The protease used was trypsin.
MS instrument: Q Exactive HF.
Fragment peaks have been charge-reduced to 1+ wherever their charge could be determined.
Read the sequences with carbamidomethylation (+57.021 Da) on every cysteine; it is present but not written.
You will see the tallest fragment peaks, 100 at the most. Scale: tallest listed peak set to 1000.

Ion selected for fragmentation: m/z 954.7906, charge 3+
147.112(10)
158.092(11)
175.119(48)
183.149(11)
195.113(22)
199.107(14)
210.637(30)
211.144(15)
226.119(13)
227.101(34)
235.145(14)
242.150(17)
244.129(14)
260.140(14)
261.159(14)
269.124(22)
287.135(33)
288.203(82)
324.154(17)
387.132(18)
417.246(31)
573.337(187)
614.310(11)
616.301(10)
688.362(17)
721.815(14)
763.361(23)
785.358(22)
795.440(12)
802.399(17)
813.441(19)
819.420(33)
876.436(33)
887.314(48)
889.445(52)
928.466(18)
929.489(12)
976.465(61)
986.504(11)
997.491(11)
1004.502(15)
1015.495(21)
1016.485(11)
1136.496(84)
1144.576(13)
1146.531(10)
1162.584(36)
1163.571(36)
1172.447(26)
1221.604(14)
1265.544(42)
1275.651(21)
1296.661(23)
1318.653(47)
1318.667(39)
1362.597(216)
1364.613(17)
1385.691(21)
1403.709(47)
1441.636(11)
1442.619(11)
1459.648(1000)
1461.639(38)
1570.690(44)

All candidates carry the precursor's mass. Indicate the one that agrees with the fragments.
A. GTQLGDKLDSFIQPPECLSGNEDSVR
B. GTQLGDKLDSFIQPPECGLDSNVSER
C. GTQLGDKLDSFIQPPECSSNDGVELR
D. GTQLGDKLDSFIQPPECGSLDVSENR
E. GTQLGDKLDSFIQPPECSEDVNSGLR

Selected: C, GTQLGDKLDSFIQPPECSSNDGVELR. Number of matched b and y ions: 13 for A, 13 for B, 19 for C, 13 for D and 15 for E.

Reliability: 99%
Annotation:
  158.092 y1-NH3
  175.119 y1
  195.113 internal PP
  199.107 internal PE-CO
  226.119 internal QP
  227.101 internal PE
  242.150 internal QL
  244.129 internal DK
  261.159 internal FI
  269.124 b3-H2O
  287.135 b3
  288.203 y2
  324.154 internal PPE
  387.132 internal PEC
  417.246 y3
  573.337 y5
  688.362 y6
  721.815 y13-NH3²⁺
  785.358 y14-H2O²⁺
  795.440 b8-H2O
  802.399 y7
  813.441 b8
  889.445 y8
  928.466 b9
  976.465 y9
  997.491 b10-H2O
  1015.495 b10
  1136.496 y10
  1144.576 b11-H2O
  1162.584 b11
  1265.544 y11
  1275.651 b12
  1362.597 y12
  1385.691 b13-H2O
  1403.709 b13
  1441.636 y13-H2O
  1442.619 y13-NH3
  1459.648 y13
  1570.690 y14-NH3